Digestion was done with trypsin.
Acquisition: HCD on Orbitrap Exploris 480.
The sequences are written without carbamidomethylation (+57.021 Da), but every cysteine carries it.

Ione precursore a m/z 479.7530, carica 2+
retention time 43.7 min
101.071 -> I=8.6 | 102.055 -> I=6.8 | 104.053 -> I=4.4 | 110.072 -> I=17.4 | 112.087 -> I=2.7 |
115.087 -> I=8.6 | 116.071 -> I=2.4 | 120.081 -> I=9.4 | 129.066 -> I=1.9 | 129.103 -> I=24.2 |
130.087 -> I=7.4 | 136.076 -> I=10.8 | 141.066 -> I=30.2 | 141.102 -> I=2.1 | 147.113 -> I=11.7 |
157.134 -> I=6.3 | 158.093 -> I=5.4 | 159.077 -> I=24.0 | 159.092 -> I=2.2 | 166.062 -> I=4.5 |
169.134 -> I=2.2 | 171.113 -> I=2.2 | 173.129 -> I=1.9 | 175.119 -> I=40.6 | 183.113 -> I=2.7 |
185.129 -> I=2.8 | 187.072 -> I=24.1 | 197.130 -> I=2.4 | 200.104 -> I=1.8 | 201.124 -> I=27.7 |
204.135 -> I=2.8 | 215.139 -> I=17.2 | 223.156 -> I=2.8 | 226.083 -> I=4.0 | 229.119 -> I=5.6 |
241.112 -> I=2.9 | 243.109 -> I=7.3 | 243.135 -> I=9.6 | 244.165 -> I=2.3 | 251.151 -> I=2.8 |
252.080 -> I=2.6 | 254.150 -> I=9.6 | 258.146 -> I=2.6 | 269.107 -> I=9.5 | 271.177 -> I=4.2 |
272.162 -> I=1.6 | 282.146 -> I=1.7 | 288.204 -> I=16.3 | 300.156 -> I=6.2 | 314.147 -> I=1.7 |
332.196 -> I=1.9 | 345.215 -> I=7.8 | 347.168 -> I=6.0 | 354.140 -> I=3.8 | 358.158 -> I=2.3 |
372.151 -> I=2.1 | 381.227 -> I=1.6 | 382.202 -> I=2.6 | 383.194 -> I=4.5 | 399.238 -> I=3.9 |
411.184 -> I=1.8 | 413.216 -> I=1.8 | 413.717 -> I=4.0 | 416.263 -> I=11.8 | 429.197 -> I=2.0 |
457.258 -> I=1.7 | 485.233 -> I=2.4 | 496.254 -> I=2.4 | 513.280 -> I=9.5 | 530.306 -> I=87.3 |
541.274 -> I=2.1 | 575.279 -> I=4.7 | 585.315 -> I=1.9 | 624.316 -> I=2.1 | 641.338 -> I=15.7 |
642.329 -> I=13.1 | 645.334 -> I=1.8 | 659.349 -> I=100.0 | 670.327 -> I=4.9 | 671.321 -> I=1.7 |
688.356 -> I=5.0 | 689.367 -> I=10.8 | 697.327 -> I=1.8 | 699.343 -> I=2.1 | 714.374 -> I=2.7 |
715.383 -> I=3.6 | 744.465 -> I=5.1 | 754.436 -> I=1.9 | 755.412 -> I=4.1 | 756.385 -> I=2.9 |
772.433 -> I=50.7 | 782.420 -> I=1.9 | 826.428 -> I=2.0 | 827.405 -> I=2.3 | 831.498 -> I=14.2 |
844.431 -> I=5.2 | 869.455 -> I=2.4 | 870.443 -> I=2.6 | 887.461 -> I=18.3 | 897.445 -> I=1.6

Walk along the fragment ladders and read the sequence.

With a charge of 2+, the precursor at m/z 479.7530 amounts to 957.491 Da as a neutral molecule.

Stepping through the y ions from the C-terminus, beginning from water plus a proton (19.018):
y1 175.119: +156.101 = R
y2 288.204: +113.085 = L/I
y3 416.263: +128.059 = Q
y4 530.306: +114.043 = N
y5 659.349: +129.043 = E
y6 772.433: +113.084 = L/I
y7 887.461: +115.028 = D
End of the y ladder to MH+: 71.04 = A

The b series goes from the N-terminus, and its starting value is a proton (1.007):
b ion 187.072: +186.065 = possibly W, or A + D, or E + G (order not shown)
b ion 300.156: +113.084 = L/I
b ion 429.197: +129.041 = E

The matching peptide is ADLENQLR; 957.488 Da is its calculated mass. The ladders do not distinguish L from I.

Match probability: 99%
Fragment ions: 101.071 = imm(Q) | 102.055 = imm(E) | 112.087 = imm(R-NH3) | 158.093 = y1-NH3 | 159.077 = a2 | 175.119 = y1 | 187.072 = b2 | 201.124 = DL-CO internal | 215.139 = LE-CO internal | 229.119 = DL internal | 243.109 = NQ internal | 243.135 = LE internal | 271.177 = y2-NH3 | 272.162 = a3 | 282.146 = b3-H2O | 288.204 = y2 | 300.156 = b3 | 354.140 = ENQ-H2O internal | 372.151 = ENQ internal | 399.238 = y3-NH3 | 416.263 = y3 | 429.197 = b4 | 485.233 = LENQ internal | 513.280 = y4-NH3 | 530.306 = y4 | 641.338 = y5-H2O | 642.329 = y5-NH3 | 659.349 = y5 | 755.412 = y6-NH3 | 772.433 = y6 | 869.455 = y7-H2O | 887.461 = y7